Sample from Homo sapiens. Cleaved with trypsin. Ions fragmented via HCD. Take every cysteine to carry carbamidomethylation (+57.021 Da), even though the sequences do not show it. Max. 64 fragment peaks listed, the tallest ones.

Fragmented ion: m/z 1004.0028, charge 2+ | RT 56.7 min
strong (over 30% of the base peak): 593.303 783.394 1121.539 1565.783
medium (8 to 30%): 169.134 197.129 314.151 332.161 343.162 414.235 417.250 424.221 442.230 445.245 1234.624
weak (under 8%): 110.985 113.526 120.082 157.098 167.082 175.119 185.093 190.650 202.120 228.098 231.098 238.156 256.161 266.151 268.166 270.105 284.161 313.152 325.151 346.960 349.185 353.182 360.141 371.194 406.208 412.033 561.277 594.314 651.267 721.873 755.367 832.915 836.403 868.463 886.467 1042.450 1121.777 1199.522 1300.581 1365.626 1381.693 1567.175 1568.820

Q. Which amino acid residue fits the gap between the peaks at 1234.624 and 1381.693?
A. For a gap of 147.069, the match is phenylalanine (F), with residue mass 147.068.

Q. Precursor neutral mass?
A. 2005.991 Da, from (m/z − 1.00728) × 2.

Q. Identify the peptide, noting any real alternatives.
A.
1. ASSPVPSFLPTSGWPFSSR (very strong, 99%)

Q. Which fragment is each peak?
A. 120.082 F immonium, 157.098 internal SP-28, 167.082 internal SP-18, 169.134 internal PV-28, 175.119 y1, 185.093 internal SP, 197.129 internal PV, 228.098 b3-18, 266.151 internal SPV-18, 284.161 internal SPV, 325.151 b4-18, 332.161 y3-17, 343.162 b4, 349.185 y3, 371.194 internal SSPV, 414.235 a5, 424.221 b5-18, 442.230 b5, 445.245 internal PSFL, 561.277 y10^2, 593.303 y5, 755.367 b8-18, 783.394 y14^2, 832.915 y15^2, 836.403 y7, 868.463 b9-18, 886.467 b9, 1121.539 y10, 1234.624 y11, 1381.693 y12, 1565.783 y14

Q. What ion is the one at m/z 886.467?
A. m/z 886.467 is labelled b9, which refers to the first 9 residues (ASSPVPSFL), charge 1+.

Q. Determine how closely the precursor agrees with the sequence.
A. Expected m/z 1004.0022; deviation +0.6 ppm.

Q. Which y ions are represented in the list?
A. y1, y3, y5, y7, y10, y11, y12, y14 and y15.

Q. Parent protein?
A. Zinc finger and BTB domain-containing protein 46 (ZBTB46, Q86UZ6), residues 292 to 310.